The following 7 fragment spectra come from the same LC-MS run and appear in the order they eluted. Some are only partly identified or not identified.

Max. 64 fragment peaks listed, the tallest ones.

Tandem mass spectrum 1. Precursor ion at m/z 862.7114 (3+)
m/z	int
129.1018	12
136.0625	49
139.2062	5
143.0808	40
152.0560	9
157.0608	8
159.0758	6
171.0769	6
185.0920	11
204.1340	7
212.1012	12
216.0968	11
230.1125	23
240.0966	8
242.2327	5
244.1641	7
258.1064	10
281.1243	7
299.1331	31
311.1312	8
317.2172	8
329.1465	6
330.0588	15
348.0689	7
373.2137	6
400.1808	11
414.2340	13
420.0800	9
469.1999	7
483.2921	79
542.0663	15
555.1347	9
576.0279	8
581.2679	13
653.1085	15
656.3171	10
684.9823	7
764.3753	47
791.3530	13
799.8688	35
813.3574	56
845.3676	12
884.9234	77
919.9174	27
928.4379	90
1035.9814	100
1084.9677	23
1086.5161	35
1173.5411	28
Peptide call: AASSTSQSGLSNSSHNC(cam)SNKPS(ph)IGK (confidence 0.90)
Peak annotations: 204.1340 [y2 +GK]; 317.2172 [y3 +I]; 581.2679 [y5 +PS(ph)]; 1084.9677 [y20++]; 143.0808 [b2 +AA]; 230.1125 [b3 +S]; 129.1018 [y1-H2O]; 483.2921 [y5-H3PO4]; 799.8688 [y15-H3PO4++]; 884.9234 [y17-H3PO4++]; 928.4379 [y18-H3PO4++]; 1035.9814 [y20-H3PO4++]; 1173.5411 [y23-H3PO4++]; 212.1012 [b3-H2O]; 299.1331 [b4-H2O]; 400.1808 [b5-H2O]; 159.0758 [AS internal]; 216.0968 [SQ internal]

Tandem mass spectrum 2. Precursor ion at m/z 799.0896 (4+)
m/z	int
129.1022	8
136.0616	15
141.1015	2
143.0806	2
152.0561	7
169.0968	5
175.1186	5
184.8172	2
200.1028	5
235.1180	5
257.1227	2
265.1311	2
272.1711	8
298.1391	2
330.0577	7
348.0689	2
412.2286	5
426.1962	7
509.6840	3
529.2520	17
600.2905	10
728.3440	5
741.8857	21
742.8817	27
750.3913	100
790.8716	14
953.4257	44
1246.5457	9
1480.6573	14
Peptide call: AGQPHSSS(ph)DAAQAPAEQPHSSSDAAQAPC(cam)PR (confidence 0.30); alternatively AGQPHS(ph)SSDAAQAPAEQPHSSSDAAQAPC(cam)PR (confidence 0.30); alternatively AGQPHSS(ph)SDAAQAPAEQPHSSSDAAQAPC(cam)PR (confidence 0.30)
Positional isomers that this scan does not fully resolve.
Peak annotations under the best match: 175.1186 [y1 +R]; 272.1711 [y2 +P]; 529.2520 [y4 +PC(cam)]; 265.1311 [y4++]; 600.2905 [y5 +A]; 728.3440 [y6 +Q]; 1246.5457 [y12]; 1480.6573 [y14 +PH]; 953.4257 [y18++]; 257.1227 [b3 +AGQ]; 509.6840 [b10++]; 298.1391 [PAE internal]; 426.1962 [PAEQ internal]

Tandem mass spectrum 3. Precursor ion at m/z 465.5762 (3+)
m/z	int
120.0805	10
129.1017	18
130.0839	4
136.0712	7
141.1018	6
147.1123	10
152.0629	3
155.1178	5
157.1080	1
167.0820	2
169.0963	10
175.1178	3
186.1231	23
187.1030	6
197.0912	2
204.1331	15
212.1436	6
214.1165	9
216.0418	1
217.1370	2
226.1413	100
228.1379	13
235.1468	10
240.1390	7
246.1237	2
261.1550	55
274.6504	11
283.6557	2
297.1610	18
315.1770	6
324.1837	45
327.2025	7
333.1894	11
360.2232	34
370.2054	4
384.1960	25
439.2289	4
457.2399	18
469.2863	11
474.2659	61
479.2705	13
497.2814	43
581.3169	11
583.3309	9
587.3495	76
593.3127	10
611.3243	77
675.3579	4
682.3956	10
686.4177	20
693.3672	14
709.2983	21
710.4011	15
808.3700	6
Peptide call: RASS(ph)LNVLNVGGK (confidence 0.90); alternatively RAS(ph)SLNVLNVGGK (confidence 0.05)
Positional isomers that this scan does not fully resolve.
Peak annotations under the best match: 147.1123 [y1 +K]; 204.1331 [y2 +G]; 261.1550 [y3 +G]; 360.2232 [y4 +V]; 474.2659 [y5 +N]; 587.3495 [y6 +L]; 686.4177 [y7 +V]; 315.1770 [b3 +RAS]; 709.2983 [b6 +S(ph)LN]; 808.3700 [b7 +V]; 129.1017 [y1-H2O]; 130.0839 [y1-NH3]; 186.1231 [y2-H2O]; 457.2399 [y5-NH3]; 384.1960 [b4-H3PO4]; 497.2814 [b5-H3PO4]; 611.3243 [b6-H3PO4]; 214.1165 [NV internal]; 327.2025 [LNV internal]

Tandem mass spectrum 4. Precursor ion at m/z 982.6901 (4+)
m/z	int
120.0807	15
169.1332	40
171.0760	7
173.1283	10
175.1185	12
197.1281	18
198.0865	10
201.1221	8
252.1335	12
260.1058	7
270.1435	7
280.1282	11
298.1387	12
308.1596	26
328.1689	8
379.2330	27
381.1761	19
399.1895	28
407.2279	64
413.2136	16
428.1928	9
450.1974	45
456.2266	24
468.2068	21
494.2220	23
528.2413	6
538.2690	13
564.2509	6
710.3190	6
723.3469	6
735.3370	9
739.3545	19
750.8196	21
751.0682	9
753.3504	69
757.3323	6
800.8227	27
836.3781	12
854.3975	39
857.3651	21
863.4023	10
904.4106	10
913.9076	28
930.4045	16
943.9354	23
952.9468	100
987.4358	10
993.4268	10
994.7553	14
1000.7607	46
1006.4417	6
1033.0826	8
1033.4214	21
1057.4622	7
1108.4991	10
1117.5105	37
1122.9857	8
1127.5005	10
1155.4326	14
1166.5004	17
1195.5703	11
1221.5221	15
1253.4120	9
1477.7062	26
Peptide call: (pyro)-QVPVMQGTGMQGASIQGGSQPGGFS(ph)PGQNQVTPQDHEK (confidence 0.90)
Peak annotations: 413.2136 [y3 +HEK]; 528.2413 [y4 +D]; 753.3504 [y6 +PQ]; 854.3975 [y7 +T]; 1195.5703 [y10 +NQV]; 399.1895 [y10+++]; 1477.7062 [y13 +PGQ]; 739.3545 [y13++]; 1166.5004 [y22++]; 308.1596 [b3 +(pyro)-QVP]; 407.2279 [b4 +V]; 538.2690 [b5 +M]; 723.3469 [b7 +QG]; 735.3370 [y6-H2O]; 952.9468 [y18-H3PO4++]; 993.4268 [y18-NH3++]; 1117.5105 [y22-H3PO4++]; 1221.5221 [y23-H2O++]; 863.4023 [b9-H2O]; 379.2330 [a4]; 169.1332 [VP-CO internal]; 173.1283 [SI-CO internal]; 197.1281 [VP internal]; 201.1221 [SI internal]; 260.1058 [MQ internal]; 328.1689 [PVM internal]; 456.2266 [PVMQ internal]; 120.0807 [Imm-F]

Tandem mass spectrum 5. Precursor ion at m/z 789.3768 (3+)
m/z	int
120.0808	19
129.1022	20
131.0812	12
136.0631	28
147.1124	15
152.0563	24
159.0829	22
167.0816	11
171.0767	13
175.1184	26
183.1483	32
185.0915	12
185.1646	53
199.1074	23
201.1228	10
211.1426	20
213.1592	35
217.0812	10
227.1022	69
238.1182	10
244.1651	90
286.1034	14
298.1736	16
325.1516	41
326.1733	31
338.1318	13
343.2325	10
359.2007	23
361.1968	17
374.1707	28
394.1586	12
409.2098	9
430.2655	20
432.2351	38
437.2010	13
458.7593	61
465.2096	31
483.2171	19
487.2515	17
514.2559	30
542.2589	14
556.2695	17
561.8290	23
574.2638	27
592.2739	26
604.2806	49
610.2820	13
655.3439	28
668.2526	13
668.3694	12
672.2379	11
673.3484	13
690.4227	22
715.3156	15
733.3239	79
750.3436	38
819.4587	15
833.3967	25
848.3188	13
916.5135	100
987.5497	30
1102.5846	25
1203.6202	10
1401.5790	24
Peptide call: S(ph)APSSAPSTPLSTDAPEFLSVPK (confidence 0.35); alternatively SAPS(ph)SAPSTPLSTDAPEFLSVPK (confidence 0.20); alternatively SAPSS(ph)APSTPLSTDAPEFLSVPK (confidence 0.15); alternatively SAPSSAPST(ph)PLSTDAPEFLSVPK (confidence 0.15)
Positional isomers that this scan does not fully resolve.
Peak annotations under the best match: 147.1124 [y1 +K]; 244.1651 [y2 +P]; 343.2325 [y3 +V]; 430.2655 [y4 +S]; 690.4227 [y6 +FL]; 819.4587 [y7 +E]; 916.5135 [y8 +P]; 458.7593 [y8++]; 987.5497 [y9 +A]; 1102.5846 [y10 +D]; 1203.6202 [y11 +T]; 129.1022 [y1-H2O]; 238.1182 [b3-H3PO4]; 325.1516 [b4-H3PO4]; 483.2171 [b6-H3PO4]; 848.3188 [b9-H2O]; 298.1736 [PLS internal]; 374.1707 [PEF internal]; 487.2515 [PEFL internal]; 120.0808 [Imm-F]

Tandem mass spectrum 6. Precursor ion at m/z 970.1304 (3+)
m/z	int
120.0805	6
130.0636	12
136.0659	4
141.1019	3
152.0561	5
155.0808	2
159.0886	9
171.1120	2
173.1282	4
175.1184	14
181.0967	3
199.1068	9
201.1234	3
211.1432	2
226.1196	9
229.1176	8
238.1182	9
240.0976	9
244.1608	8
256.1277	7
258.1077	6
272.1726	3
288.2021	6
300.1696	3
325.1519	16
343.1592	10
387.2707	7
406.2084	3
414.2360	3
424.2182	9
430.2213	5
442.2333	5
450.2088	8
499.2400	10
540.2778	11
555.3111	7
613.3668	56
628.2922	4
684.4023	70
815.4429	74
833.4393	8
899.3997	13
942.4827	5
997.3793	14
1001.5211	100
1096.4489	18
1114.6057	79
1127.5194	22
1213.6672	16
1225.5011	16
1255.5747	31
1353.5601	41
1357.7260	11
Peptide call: SRWS(ph)GSQQVEQPTGSVLWMAPEVIR (confidence 0.55); alternatively SRWSGS(ph)QQVEQPTGSVLWMAPEVIR (confidence 0.40); alternatively S(ph)RWSGSQQVEQPTGSVLWMAPEVIR (confidence 0.05)
Positional isomers that this scan does not fully resolve.
Peak annotations under the best match: 175.1184 [y1 +R]; 288.2021 [y2 +I]; 387.2707 [y3 +V]; 613.3668 [y5 +PE]; 684.4023 [y6 +A]; 815.4429 [y7 +M]; 1001.5211 [y8 +W]; 1114.6057 [y9 +L]; 1213.6672 [y10 +V]; 1357.7260 [y12 +GS]; 430.2213 [b3 +SRW]; 997.3793 [b8]; 1096.4489 [b9 +V]; 1225.5011 [b10 +E]; 1353.5601 [b11 +Q]; 833.4393 [y15-H2O++]; 499.2400 [b4-H3PO4]; 450.2088 [b8-H3PO4++]; 1127.5194 [b10-H3PO4]; 1255.5747 [b11-H3PO4]; 628.2922 [b11-H3PO4++]; 171.1120 [PT-CO internal]; 181.0967 [PT-H2O internal]; 199.1068 [PT internal]; 201.1234 [VE-CO internal]; 226.1196 [QP internal]; 229.1176 [VE internal]; 238.1182 [PTG-H2O internal]; 240.0976 [EQ-H2O internal]; 256.1277 [PTG internal]; 258.1077 [EQ internal]; 272.1726 [LW-CO internal]; 300.1696 [LW internal]; 343.1592 [PTGS internal]; 555.3111 [PTGSVL internal]

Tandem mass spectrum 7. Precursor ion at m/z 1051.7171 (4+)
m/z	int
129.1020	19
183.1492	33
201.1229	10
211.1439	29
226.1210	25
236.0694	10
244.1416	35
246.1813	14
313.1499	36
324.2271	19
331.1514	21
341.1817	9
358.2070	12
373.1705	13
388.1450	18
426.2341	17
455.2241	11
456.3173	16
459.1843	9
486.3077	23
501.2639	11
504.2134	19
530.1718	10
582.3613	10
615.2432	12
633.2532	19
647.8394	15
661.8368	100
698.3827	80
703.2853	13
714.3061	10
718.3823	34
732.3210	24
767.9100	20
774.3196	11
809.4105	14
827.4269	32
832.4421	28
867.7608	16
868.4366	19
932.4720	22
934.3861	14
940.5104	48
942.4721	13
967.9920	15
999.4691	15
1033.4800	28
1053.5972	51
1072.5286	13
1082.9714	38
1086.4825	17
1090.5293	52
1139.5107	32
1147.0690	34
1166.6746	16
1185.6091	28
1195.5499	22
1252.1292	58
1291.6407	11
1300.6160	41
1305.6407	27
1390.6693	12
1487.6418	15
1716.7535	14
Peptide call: MDTGVEVSDIGSQDAPIILS(ph)DS(ph)EEEEMIILEPDKNPK (confidence 0.90)
Peak annotations: 358.2070 [y3 +NPK]; 486.3077 [y4 +K]; 698.3827 [y6 +PD]; 827.4269 [y7 +E]; 940.5104 [y8 +L]; 1053.5972 [y9 +I]; 1166.6746 [y10 +I]; 504.2134 [b5]; 633.2532 [b6 +E]; 732.3210 [b7 +V]; 934.3861 [b9 +SD]; 129.1020 [y1-H2O]; 341.1817 [y3-NH3]; 809.4105 [y7-H2O]; 999.4691 [y17-H3PO4++]; 1082.9714 [y18-H3PO4++]; 1139.5107 [y19-H3PO4++]; 615.2432 [b6-H2O]; 714.3061 [b7-H2O]; 1086.4825 [b11-H2O]; 1487.6418 [b15-H2O]; 324.2271 [PII internal]; 373.1705 [DTGV internal]; 388.1450 [GSQD internal]; 455.2241 [PDKN internal]

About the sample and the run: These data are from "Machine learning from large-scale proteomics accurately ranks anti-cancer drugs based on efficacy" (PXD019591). Organism(s): Homo sapiens. Urea lysis, trypsin digestion, Oasis HLB desalting, TiO2 phosphopeptide enrichment; LC-MS/MS on Dionex UltiMate 3000 with Q Exactive Plus, 60 min gradient, data-dependent HCD acquisition. Sample conditions: material: cancer cell line. Enzyme used for proteolysis: trypsin. Mass spectrometer: Q Exactive Plus.